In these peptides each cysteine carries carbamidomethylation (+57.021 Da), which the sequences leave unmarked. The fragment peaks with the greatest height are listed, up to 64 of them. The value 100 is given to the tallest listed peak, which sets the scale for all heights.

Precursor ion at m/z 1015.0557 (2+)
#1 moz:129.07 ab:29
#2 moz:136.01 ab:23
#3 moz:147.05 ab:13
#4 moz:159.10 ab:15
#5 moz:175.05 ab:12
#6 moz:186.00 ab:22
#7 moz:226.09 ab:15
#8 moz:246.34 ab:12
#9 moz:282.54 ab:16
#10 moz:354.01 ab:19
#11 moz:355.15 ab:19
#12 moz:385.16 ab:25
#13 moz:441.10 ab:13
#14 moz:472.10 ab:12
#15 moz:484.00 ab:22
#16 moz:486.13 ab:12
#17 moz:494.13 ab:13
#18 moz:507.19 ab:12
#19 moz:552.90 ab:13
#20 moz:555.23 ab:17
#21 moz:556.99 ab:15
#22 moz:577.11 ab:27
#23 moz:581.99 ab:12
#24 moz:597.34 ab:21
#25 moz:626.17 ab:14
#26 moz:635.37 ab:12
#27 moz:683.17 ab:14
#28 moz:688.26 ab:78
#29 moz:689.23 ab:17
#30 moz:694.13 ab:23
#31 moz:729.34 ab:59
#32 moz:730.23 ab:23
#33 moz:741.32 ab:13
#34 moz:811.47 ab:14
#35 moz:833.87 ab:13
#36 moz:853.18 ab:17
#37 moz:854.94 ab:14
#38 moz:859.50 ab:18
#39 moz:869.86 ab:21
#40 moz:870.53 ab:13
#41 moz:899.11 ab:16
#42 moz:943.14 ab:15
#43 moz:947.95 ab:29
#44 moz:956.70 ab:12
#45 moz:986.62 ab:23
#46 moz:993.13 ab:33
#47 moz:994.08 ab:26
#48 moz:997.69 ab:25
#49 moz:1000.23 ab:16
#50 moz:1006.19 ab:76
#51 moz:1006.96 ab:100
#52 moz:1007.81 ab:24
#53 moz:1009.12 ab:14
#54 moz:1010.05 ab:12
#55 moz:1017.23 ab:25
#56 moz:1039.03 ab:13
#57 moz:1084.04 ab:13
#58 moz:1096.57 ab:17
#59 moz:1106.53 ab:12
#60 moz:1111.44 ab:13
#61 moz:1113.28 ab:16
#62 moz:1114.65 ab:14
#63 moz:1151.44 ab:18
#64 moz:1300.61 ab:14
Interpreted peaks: 175.05 -> y1 +R, 688.26 -> y6, 1114.65 -> y10, 1300.61 -> y12 +SV, 472.10 -> b4, 729.34 -> b7 +AAD, 385.16 -> y3-NH3, 597.34 -> b6-NH3, 129.07 -> a1, 1096.57 -> b11-NH3 or y10-H2O, 1006.19 -> precursor-H2O^2, 1006.96 -> precursor-NH3^2, 689.23 -> y6 13C, 730.23 -> b7 13C
Proposed sequence: RLTTAADSVVVLDNTALNR (fairly confident)
Mods: none
Elemental formula: C85H149N27O30
Error: +0.2 ppm
Bonds covered: 5 of 18
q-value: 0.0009
From protein: Tubulin gamma-1 chain (gammaTub23C, P23257)
Residues: 194-212
Neutral mass: 2028.097 Da
Order not fixed by the main ion series: R1-T4, A5-D7, S8-V9, V10-D13, N14-N18

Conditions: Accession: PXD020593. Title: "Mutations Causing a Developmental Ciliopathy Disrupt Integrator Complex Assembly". The study's record names Drosophila melanogaster and Homo sapiens. Sample details: strain: S2. Cleaved with trypsin. The mass spectrometer used for acquisition was Orbitrap Fusion. Low-resolution MS/MS; allow 0.5 m/z on fragment masses.